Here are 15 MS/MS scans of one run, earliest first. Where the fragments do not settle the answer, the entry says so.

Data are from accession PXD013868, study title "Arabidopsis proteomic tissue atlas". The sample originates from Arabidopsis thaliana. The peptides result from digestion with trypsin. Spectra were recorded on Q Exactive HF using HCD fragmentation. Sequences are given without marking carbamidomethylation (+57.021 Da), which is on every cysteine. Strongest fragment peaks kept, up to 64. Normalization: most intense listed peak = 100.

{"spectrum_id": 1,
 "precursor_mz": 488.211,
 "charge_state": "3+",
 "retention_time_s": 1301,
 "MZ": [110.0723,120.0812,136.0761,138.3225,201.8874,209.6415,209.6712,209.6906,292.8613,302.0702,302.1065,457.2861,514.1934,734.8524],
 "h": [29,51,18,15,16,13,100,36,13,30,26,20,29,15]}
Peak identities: y(4) = 457.2861, b(5) = 514.1934, imm H = 110.0723, imm F = 120.0812
Plausible peptides:
#1 HSSDSFDDDGRPK - 0.60

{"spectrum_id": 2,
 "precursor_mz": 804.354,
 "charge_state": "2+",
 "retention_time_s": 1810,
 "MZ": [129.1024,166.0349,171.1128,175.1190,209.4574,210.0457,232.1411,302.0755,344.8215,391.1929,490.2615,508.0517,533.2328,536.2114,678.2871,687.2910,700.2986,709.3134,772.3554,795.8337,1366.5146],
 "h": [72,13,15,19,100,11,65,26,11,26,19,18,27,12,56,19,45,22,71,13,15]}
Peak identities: y(1) +R = 175.1190, y(2) +G = 232.1411, y(5) +EGD = 533.2328, y(12) = 1366.5146, prec-64^2 = 772.3554, prec-17^2 = 795.8337
Plausible peptides:
#1 KIM[Oxidation]DDLNNDEGDGR - 0.90

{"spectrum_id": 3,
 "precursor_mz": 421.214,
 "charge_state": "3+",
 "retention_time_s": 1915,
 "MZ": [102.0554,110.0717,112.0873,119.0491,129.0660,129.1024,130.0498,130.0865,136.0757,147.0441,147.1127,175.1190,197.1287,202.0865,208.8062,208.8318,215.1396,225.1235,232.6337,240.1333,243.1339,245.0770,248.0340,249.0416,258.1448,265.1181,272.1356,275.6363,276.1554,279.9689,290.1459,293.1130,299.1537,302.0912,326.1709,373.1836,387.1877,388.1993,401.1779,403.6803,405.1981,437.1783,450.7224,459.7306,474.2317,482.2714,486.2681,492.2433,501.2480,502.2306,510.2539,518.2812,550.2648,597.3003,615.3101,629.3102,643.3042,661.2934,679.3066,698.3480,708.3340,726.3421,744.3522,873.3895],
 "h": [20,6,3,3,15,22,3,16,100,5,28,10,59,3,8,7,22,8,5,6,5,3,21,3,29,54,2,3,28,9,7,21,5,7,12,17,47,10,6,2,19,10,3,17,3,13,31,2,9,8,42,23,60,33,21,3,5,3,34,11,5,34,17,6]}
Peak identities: y(1) +K = 147.1127, y(2) +E = 276.1554, y(3) +E = 405.1981, y(4) +I = 518.2812, y(7)^2 +RDE = 459.7306, y(8)^2 +T = 510.2539, b(2) +EI = 243.1339, b(5) +TRD = 615.3101, b(6) +E = 744.3522, y(1)-18 = 129.1024, y(1)-17 = 130.0865, y(2)-18 = 258.1448, y(3)-18 = 387.1877, y(5)-18 = 629.3102, y(7)-18^2 = 450.7224, b(2)-18 = 225.1235, b(3)-18 = 326.1709, b(4)-18 = 482.2714, b(5)-18 = 597.3003, b(5)-18^2 = 299.1537, b(6)-18 = 726.3421, a(1) = 102.0554, a(2) = 215.1396, internal DE = 245.0770, internal RD = 272.1356, internal TRD = 373.1836, internal RDE = 401.1779, internal ITRD = 486.2681, imm R-17 = 112.0873
Plausible peptides:
#1 EITRDEIEEK - 0.99

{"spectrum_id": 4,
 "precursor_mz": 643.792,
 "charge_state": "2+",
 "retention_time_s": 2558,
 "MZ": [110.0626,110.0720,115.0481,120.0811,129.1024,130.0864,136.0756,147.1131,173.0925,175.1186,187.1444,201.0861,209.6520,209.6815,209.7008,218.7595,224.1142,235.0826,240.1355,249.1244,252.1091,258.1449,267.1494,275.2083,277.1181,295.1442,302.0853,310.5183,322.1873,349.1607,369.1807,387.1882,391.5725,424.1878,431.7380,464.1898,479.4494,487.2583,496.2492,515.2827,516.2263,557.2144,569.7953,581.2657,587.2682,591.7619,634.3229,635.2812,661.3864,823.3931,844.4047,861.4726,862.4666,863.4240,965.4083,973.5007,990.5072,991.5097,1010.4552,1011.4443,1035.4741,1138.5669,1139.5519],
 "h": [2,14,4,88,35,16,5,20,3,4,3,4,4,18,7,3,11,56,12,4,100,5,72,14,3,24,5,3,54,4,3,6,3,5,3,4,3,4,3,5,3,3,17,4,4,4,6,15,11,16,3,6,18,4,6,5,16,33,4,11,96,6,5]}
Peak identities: y(1) +R = 175.1186, y(2) +F = 322.1873, y(5) +GSD = 581.2657, y(7) +LE = 823.3931, y(9) +PD = 1035.4741, b(2) +NH = 252.1091, b(3) +P = 349.1607, b(4) +D = 464.1898, b(9) = 965.4083, b(2)-17 = 235.0826, a(2) = 224.1142, prec-17^2 = 635.2812, internal LEGS = 387.1882, imm H = 110.0720, imm F = 120.0811
Plausible peptides:
#1 NHPDLEGSDFR - 0.99

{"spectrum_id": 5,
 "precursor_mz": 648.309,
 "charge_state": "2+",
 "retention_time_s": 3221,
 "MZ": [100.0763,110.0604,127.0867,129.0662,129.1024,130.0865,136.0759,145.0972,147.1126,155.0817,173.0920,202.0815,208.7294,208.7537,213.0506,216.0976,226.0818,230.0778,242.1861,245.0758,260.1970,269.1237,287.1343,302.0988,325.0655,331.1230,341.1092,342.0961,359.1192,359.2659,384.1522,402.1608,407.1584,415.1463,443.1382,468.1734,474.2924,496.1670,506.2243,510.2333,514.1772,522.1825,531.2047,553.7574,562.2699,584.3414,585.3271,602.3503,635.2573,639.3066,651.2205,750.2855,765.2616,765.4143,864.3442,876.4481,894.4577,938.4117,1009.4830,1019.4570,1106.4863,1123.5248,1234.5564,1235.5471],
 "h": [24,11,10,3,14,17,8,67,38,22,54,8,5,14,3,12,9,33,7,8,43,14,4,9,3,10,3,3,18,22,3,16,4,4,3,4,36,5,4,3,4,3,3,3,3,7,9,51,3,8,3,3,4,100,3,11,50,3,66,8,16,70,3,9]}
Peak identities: y(1) +K = 147.1126, y(2) +L = 260.1970, y(3) +V = 359.2659, y(4) +D = 474.2924, y(5) +Q = 602.3503, y(6) +Y = 765.4143, y(7) +E = 894.4577, y(8) +D = 1009.4830, y(9) +N = 1123.5248, y(9)^2 = 562.2699, b(2) +AT = 173.0920, b(3) +N = 287.1343, b(4) +D = 402.1608, b(5) +E = 531.2047, y(1)-18 = 129.1024, y(1)-17 = 130.0865, y(2)-18 = 242.1861, y(5)-18 = 584.3414, y(5)-17 = 585.3271, y(7)-18 = 876.4481, y(9)-17^2 = 553.7574, b(2)-18 = 155.0817, b(3)-18 = 269.1237, b(4)-18 = 384.1522, b(5)-17 = 514.1772, a(2) = 145.0972, prec-18^2 = 639.3066, internal ND-28 = 202.0815, internal TN = 216.0976, internal ND = 230.0778, internal DE = 245.0758, internal TND = 331.1230, internal NDE-18 = 341.1092, internal NDE = 359.1192, internal YQD = 407.1584, internal YQDV = 506.2243, internal NDEY = 522.1825, imm Y = 136.0759
Plausible peptides:
#1 ATNDEYQDVLK - 0.99

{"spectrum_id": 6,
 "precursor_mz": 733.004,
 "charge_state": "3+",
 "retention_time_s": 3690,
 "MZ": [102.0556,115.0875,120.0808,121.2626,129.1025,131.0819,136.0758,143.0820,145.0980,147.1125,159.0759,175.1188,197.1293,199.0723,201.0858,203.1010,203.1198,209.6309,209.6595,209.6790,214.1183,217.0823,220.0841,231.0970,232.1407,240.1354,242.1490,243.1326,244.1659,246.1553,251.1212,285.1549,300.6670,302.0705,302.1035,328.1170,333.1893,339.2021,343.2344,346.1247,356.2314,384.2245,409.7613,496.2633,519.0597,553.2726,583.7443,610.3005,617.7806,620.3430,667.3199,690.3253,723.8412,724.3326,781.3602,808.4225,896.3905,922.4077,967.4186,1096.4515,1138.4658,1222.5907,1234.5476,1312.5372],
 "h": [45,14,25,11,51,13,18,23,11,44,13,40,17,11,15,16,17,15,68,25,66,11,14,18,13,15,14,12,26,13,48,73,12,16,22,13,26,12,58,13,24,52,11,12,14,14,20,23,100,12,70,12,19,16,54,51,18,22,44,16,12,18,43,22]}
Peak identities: y(1) +R = 175.1188, y(2) +A = 246.1553, y(3) +S = 333.1893, y(5) +GY = 553.2726, y(6) +G = 610.3005, y(7) +G = 667.3199, y(8) +N = 781.3602, y(9) +D = 896.3905, y(10) +A = 967.4186, y(11) +E = 1096.4515, y(13) +SE = 1312.5372, b(2) +AA = 143.0820, b(3) +A = 214.1183, b(4) +A = 285.1549, b(5) +V = 384.2245, a(2) = 115.0875, a(5) = 356.2314, internal AAV = 242.1490, internal ESE = 346.1247, imm E = 102.0556, imm Y = 136.0758
Plausible peptides:
#1 AAAAVASTLESEEADNGGGYSAR - 0.99

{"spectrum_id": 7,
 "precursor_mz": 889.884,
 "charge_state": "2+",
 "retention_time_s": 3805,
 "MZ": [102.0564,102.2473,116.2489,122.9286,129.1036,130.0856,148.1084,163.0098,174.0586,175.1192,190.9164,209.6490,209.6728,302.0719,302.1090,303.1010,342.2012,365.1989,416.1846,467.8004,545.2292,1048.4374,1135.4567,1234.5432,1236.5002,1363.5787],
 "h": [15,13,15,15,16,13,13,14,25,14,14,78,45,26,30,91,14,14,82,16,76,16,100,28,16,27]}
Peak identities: y(9) = 1048.4374, y(11) +VS = 1234.5432, y(12) +E = 1363.5787, b(1) +[Acetyl]-M = 174.0586, b(2) +E = 303.1010, b(3) +I = 416.1846, b(4) +E = 545.2292, y(1)-18 = 129.1036, y(1)-17 = 130.0856, internal IEV = 342.2012, imm E = 102.0564
Plausible peptides:
#1 [Acetyl]-MEIEVSCSTHDAETK - 0.90

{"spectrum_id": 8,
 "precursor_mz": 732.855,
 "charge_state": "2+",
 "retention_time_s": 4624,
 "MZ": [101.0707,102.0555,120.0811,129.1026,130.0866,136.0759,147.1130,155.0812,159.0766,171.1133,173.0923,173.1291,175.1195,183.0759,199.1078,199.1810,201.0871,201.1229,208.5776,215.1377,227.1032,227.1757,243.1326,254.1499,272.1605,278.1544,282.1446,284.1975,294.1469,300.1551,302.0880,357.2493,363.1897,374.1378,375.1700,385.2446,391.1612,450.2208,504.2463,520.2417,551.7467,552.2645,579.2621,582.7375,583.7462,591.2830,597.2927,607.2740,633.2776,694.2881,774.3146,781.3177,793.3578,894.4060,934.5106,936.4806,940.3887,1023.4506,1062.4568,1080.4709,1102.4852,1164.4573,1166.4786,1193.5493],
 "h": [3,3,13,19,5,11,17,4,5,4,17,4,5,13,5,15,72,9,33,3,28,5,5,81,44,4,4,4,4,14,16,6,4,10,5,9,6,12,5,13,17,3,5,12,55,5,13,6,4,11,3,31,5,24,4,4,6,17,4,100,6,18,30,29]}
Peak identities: y(1) +K = 147.1130, y(3) +SE = 363.1897, y(4) +S = 450.2208, y(5) +E = 579.2621, y(6) +D = 694.2881, y(7) +S = 781.3177, y(7)^2 = 391.1612, y(8) +L = 894.4060, y(9) +E = 1023.4506, y(10) +G = 1080.4709, y(11) +L = 1193.5493, b(2) +AS = 159.0766, b(3) +L = 272.1605, b(4) +L = 385.2446, y(1)-18 = 129.1026, y(1)-17 = 130.0866, y(10)-18 = 1062.4568, b(3)-18 = 254.1499, a(4) = 357.2493, internal LG = 171.1133, internal SL-28 = 173.1291, internal LL-28 = 199.1810, internal SL = 201.1229, internal EL-28 = 215.1377, internal LL = 227.1757, internal EL = 243.1326, internal LLG = 284.1975, imm E = 102.0555
Plausible peptides:
#1 ASLLGELSDESSEK - 0.99
Probable co-eluting peptide: EAVPEM[Oxidation]WSPEM[Oxidation]K (2+), giving b(2) = 201.0871, y(2) = 294.1469, b(3) = 300.1551, y(4) = 520.2417, y(5) = 607.2740, y(6) = 793.3578, y(7) = 940.3887, y(9) = 1166.4786

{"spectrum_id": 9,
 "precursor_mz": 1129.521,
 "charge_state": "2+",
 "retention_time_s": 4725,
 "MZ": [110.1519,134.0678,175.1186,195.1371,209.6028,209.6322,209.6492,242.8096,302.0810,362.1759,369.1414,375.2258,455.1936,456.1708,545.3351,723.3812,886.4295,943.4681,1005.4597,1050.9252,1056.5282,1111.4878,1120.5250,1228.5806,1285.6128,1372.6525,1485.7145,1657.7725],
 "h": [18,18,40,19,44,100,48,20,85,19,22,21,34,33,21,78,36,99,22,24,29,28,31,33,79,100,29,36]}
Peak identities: y(1) +R = 175.1186, y(7) = 723.3812, y(8) +Y = 886.4295, y(9) +G = 943.4681, y(10) +L = 1056.5282, y(12) +GD = 1228.5806, y(13) +G = 1285.6128, y(14) +S = 1372.6525, y(15) +L = 1485.7145, y(17) +GD = 1657.7725, b(3)-17 = 369.1414, b(4)-18 = 455.1936, b(4)-17 = 456.1708, prec-18^2 = 1120.5250
Plausible peptides:
#1 QEQSQGDLSGGDLGYGGFSSLR - 0.90

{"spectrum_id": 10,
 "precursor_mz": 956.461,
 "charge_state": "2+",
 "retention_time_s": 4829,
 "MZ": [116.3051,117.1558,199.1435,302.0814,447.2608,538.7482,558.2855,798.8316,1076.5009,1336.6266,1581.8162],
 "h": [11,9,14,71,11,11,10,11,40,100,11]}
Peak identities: y(9) = 1076.5009, y(9)^2 = 538.7482, y(11) +PY = 1336.6266, b(2) +VV = 199.1435, b(4) +FT = 447.2608, b(5)-18 = 558.2855
Plausible peptides:
#1 VVFTEPYPESEFNPTR - 0.90

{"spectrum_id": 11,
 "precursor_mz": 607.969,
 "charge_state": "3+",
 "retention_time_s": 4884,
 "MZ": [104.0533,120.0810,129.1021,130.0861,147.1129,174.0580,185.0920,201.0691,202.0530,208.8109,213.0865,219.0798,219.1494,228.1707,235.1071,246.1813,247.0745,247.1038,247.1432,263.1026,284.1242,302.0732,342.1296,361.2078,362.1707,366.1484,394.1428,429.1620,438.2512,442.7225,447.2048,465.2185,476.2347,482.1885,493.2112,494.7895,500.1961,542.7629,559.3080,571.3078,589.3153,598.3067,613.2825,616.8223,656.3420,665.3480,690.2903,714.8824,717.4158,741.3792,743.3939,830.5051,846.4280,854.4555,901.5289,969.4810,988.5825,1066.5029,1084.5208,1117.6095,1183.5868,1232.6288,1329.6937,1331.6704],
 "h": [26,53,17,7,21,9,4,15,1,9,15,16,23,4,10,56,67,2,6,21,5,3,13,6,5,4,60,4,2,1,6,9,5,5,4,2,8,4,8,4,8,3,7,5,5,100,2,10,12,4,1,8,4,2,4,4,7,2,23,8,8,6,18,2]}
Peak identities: y(1) +K = 147.1129, y(2) +V = 246.1813, y(3) +D = 361.2078, y(4) +D = 476.2347, y(5) +I = 589.3153, y(6) +K = 717.4158, y(7) +I = 830.5051, y(8) +A = 901.5289, y(9)^2 +S = 494.7895, y(10) +E = 1117.6095, y(10)^2 = 559.3080, y(11) +D = 1232.6288, y(11)^2 = 616.8223, y(12) +P = 1329.6937, y(12)^2 = 665.3480, y(13)^2 +V = 714.8824, b(2) +MD = 247.0745, b(3) +F = 394.1428, b(4) +V = 493.2112, y(1)-18 = 129.1021, y(1)-17 = 130.0861, y(2)-18 = 228.1707, y(5)-18 = 571.3078, y(12)-18^2 = 656.3420, a(2) = 219.0798, a(3) = 366.1484, a(4) = 465.2185, internal PD-28 = 185.0920, internal PD = 213.0865, internal FV-28 = 219.1494, internal DF-28 = 235.1071, internal FV = 247.1432, internal DF = 263.1026, internal PDE = 342.1296, internal DFV = 362.1707, internal PDES = 429.1620, internal PDESA = 500.1961, internal PDESAI = 613.2825, imm M = 104.0533, imm F = 120.0810
Plausible peptides:
#1 MDFVPDESAIKIDDVK - 0.99

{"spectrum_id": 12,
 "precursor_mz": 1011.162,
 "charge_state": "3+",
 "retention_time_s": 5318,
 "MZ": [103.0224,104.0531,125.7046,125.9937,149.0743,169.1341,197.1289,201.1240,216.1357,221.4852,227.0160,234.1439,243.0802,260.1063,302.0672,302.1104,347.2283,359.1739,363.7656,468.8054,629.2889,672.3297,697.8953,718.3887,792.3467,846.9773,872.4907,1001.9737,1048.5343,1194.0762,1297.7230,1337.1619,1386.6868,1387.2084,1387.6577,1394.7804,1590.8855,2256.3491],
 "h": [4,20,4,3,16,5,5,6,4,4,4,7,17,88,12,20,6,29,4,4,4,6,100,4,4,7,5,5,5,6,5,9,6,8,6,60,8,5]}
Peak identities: y(2) +SK = 234.1439, y(3) +L = 347.2283, y(8) = 872.4907, y(12) = 1297.7230, y(13) +P = 1394.7804, y(13)^2 = 697.8953, y(15) +PV = 1590.8855, y(25)^2 = 1337.1619, y(26)^2 +V = 1386.6868, b(2) +MQ = 260.1063, b(3) +V = 359.1739, y(2)-18 = 216.1357, b(2)-17 = 243.0802, internal PV-28 = 169.1341, internal PV = 197.1289, internal VT = 201.1240, imm M = 104.0531
Plausible peptides:
#1 MQVTGEAEYTDDTPVPPNTLHAAFVLSK - 0.90

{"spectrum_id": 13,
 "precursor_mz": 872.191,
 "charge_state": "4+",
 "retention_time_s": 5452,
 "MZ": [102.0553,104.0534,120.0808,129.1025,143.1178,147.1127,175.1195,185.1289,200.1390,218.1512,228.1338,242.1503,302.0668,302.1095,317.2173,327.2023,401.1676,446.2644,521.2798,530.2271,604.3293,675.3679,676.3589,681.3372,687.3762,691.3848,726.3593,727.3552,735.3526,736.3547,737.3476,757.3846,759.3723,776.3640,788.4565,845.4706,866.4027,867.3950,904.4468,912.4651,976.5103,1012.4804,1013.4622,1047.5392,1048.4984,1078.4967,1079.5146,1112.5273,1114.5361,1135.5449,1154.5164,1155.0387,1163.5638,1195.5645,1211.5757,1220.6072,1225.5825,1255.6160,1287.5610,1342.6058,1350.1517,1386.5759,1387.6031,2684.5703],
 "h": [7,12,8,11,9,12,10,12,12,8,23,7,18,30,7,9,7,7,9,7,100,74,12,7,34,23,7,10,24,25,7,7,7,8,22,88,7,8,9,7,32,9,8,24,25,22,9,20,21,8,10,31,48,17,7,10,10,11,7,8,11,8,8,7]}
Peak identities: y(1) +K = 147.1127, y(2) +A = 218.1512, y(3) +V = 317.2173, y(4) +E = 446.2644, y(6) +GT = 604.3293, y(7) +A = 675.3679, y(8) +I = 788.4565, y(9) +G = 845.4706, y(10) +M = 976.5103, y(11) +A = 1047.5392, b(5) = 521.2798, b(7) +AV = 691.3848, b(22)^2 = 1078.4967, b(24)^2 +IG = 1163.5638, b(26)^2 +LA = 1255.6160, y(1)-18 = 129.1025, y(2)-18 = 200.1390, b(21)-17^2 = 1012.4804, b(24)-17^2 = 1155.0387, b(25)-17^2 = 1211.5757, internal AL = 185.1289, internal GLA = 242.1503, imm E = 102.0553, imm M = 104.0534
Plausible peptides:
#1 QGHVVAVTGDGTNDAPALHEADIGLAMGIAGTEVAK - 0.90

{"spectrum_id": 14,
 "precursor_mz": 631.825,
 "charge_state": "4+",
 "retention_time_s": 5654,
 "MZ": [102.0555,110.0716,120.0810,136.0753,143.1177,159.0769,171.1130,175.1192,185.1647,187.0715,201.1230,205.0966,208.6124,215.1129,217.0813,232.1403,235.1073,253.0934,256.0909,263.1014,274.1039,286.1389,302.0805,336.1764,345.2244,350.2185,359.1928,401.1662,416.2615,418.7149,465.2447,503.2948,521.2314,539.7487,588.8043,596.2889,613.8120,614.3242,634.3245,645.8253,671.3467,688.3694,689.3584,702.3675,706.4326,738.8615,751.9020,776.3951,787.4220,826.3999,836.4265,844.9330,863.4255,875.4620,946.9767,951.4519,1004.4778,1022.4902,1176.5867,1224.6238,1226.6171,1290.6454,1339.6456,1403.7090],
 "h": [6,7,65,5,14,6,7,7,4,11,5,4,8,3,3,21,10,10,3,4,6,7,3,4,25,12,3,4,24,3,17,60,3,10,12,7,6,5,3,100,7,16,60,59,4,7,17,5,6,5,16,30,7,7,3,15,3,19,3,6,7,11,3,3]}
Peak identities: y(1) +R = 175.1192, y(2) +G = 232.1403, y(3) +I = 345.2244, y(4) +A = 416.2615, y(5) +S = 503.2948, y(7) +GE = 689.3584, y(8) +F = 836.4265, y(8)^2 = 418.7149, y(9) +D = 951.4519, y(10) +A = 1022.4902, b(3) +VLH = 350.2185, b(4) +D = 465.2447, b(10)^2 = 588.8043, b(11) +N = 1290.6454, b(11)^2 = 645.8253, b(12)^2 +I = 702.3675, b(13)^2 +V = 751.9020, b(14)^2 +A = 787.4220, b(15)^2 +D = 844.9330, b(17)^2 +FG = 946.9767, y(2)-17 = 215.1129, y(6)-18 = 614.3242, y(7)-18 = 671.3467, y(7)-18^2 = 336.1764, y(10)-18 = 1004.4778, a(2) = 185.1647, internal VA-28 = 143.1177, internal SA = 159.0769, internal VA = 171.1130, internal AD = 187.0715, internal FG = 205.0966, internal TD = 217.0813, internal DF-28 = 235.1073, internal HD = 253.0934, internal GES-18 = 256.0909, internal DF = 263.1014, internal GES = 274.1039, internal VAD = 286.1389, imm E = 102.0555, imm H = 110.0716, imm F = 120.0810
Plausible peptides:
#1 VLHDPIRETDNIVADFGESAIGR - 0.99

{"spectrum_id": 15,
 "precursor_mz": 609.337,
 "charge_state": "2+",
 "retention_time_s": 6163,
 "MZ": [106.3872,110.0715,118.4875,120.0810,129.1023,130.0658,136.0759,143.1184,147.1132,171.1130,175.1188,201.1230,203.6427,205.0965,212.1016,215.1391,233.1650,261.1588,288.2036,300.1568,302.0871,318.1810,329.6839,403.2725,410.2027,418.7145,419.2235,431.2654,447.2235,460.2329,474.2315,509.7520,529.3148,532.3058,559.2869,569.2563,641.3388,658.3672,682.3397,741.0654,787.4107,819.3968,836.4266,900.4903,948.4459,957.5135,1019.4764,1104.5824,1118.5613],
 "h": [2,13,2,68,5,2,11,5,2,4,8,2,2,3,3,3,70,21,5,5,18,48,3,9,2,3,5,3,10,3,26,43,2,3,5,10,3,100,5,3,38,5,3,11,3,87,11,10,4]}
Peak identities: y(1) +R = 175.1188, y(2) +I = 288.2036, y(5) +PSW = 658.3672, y(5)^2 = 329.6839, y(6) +E = 787.4107, y(7) +L = 900.4903, y(8) +G = 957.5135, y(9) +F = 1104.5824, b(2) +LF = 261.1588, b(3) +G = 318.1810, b(4) +L = 431.2654, y(5)-17 = 641.3388, a(2) = 233.1650, a(4) = 403.2725, internal GL-28 = 143.1184, internal GL = 171.1130, internal FG = 205.0965, internal GLE = 300.1568, internal FGLE = 447.2235, imm F = 120.0810
Plausible peptides:
#1 LFGLEPSWIR - 0.99